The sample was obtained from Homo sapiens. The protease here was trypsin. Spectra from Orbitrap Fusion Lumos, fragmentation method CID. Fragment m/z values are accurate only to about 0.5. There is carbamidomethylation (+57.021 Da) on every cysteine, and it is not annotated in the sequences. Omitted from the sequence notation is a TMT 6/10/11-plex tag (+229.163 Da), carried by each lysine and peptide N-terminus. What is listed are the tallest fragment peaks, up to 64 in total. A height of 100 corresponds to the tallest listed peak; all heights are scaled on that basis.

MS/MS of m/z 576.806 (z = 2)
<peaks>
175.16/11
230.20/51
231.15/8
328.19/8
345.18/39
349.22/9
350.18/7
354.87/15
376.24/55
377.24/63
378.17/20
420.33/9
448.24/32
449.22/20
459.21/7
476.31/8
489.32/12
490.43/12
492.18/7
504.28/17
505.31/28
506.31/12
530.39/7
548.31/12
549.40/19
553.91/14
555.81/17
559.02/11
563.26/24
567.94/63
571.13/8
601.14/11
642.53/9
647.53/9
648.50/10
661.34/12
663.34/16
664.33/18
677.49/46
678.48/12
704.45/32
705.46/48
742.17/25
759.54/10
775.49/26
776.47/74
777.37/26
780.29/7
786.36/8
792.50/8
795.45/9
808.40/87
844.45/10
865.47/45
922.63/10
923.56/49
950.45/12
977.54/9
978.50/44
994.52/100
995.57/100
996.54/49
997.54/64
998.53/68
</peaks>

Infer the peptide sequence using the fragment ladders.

The precursor's neutral mass is 1151.597 Da, given m/z 576.806 and charge 2+.

y ions read from the C-terminal end; the starting point is water plus a proton (19.018):
y1 175.16: +156.14 = R
y ion 476.31: +301.15 = a gap that may be D + W (this step gives no order)
y ion 661.34: +185.03 = a gap that may be A + N, or G + Q (this step gives no order)
y ion 808.40: +147.06 = F
From the final y ion to the full peptide (MH+): 344.20 = D with the terminal +229.16

The b series goes from the N-terminus, and its starting value is a proton (1.007):
b2 492.18: +491.17 = a gap that may be D + F, or D + M(+15.99), or M + M, or V + Y, after taking off the terminal +229.16 (this step gives no order)
b3 549.40: +57.22 = G
b4 677.49: +128.09 = Q
b6 865.47: +187.98 = a gap that may be G + M, or S + T (this step gives no order)
b7 978.50: +113.03 = L/I
Subtracting water and the last b ion from MH+: 156.09 = R

So far the sequence reads DFGQ(187.98 Da)LR, with masses in place of the unread parts. Mass does not tell L from I, so L stands for either.

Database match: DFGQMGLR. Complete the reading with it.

187.98 = MG (calculated 188.062)
Whole peptide: calculated 1151.596 Da, measured 1151.597.

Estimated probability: 99%
Annotated peaks: y1 175.16, y3-NH3 328.19, b1 or y3 345.18, y4-NH3 459.21, y4 476.31, b2 492.18, b3 549.40, precursor-H2O(2+) 567.94, y6 661.34, b4 677.49, b4+i 678.48, y7 808.40, b6 865.47, b7 978.50